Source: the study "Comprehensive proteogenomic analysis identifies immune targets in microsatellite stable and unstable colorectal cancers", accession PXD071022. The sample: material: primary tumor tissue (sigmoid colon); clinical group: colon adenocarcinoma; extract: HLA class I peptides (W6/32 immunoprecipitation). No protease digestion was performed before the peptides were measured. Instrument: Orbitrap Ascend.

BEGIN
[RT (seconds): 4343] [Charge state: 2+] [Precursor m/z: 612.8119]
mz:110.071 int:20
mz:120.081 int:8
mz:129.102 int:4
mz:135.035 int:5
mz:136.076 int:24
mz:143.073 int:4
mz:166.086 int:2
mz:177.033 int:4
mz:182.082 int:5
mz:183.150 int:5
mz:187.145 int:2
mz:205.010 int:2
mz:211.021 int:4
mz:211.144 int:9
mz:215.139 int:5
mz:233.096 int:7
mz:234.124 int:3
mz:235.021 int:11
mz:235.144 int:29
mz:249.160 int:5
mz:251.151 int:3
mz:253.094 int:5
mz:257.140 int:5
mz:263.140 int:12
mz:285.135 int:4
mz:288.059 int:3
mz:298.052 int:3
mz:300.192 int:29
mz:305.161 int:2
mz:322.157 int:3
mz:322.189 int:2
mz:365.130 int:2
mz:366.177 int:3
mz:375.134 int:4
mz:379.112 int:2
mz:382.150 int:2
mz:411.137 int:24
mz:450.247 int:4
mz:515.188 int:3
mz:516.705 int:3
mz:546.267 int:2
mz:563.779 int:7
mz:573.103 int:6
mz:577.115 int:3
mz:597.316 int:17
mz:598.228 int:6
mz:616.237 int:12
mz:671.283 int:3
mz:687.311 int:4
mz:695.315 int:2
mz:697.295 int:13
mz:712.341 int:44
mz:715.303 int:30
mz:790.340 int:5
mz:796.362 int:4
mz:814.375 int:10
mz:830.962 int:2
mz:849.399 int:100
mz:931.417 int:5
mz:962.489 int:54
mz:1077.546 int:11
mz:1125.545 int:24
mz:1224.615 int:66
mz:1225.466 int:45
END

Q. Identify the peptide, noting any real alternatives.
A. VYLHDFQRF
Certainty: very strong
Not ruled out: none found

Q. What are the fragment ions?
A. y1 166.086 | y2 322.189 | y3 450.247 | y4 597.316 | y5 712.341 | y6 849.399 | y7 962.489 | y8 1125.545 | b2 263.140 | y2-NH3 305.161 | y5-NH3 695.315 | a2 235.144 | p 1224.615 | internal LH 251.151 | internal HD 253.094 | internal LHD 366.177 | H immonium 110.071 | F immonium 120.081 | Y immonium 136.076